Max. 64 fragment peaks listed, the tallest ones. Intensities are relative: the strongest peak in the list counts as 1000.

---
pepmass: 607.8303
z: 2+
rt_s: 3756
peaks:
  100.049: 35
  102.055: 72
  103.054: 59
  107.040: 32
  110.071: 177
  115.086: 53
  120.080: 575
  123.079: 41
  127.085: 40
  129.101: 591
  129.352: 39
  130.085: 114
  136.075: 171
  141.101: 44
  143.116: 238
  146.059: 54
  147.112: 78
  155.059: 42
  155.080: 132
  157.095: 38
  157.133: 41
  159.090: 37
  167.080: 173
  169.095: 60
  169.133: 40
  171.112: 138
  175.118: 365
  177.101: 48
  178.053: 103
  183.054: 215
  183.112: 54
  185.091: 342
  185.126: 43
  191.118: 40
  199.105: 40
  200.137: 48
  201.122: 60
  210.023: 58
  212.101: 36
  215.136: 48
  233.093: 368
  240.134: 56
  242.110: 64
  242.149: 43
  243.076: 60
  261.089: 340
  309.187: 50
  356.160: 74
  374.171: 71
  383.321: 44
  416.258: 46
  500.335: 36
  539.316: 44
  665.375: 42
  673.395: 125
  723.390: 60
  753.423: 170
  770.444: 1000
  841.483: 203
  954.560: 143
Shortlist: {"EMLAPGSLAGLR": "99%"}
Modified residues: none
Chemical formula: C52H91N15O16S
Theoretical neutral mass: 1213.6489 Da
Precursor mass error: -2.3 ppm
Cleavages seen: 6 of 11
Protein: tRNA (guanine-N(7)-)-methyltransferase (trmB, Q9F305)
Order not shown by the fragments: E1-M2, G6-L8, A9-L11
Identified fragments: 102.055 -> a1, 175.118 -> y1, 233.093 -> a2, 242.110 -> internal PGS, 242.149 -> internal LAG, 243.076 -> b2-H2O, 261.089 -> b2, 356.160 -> b3-H2O, 374.171 -> b3, 416.258 -> y4, 673.395 -> y7, 753.423 -> y8-NH3, 770.444 -> y8, 841.483 -> y9, 954.560 -> y10

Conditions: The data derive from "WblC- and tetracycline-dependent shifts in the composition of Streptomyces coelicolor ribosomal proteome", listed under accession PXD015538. The sample was prepared from Streptomyces coelicolor A3(2). Proteolysis was carried out with trypsin. Run on Q Exactive, fragmented with HCD.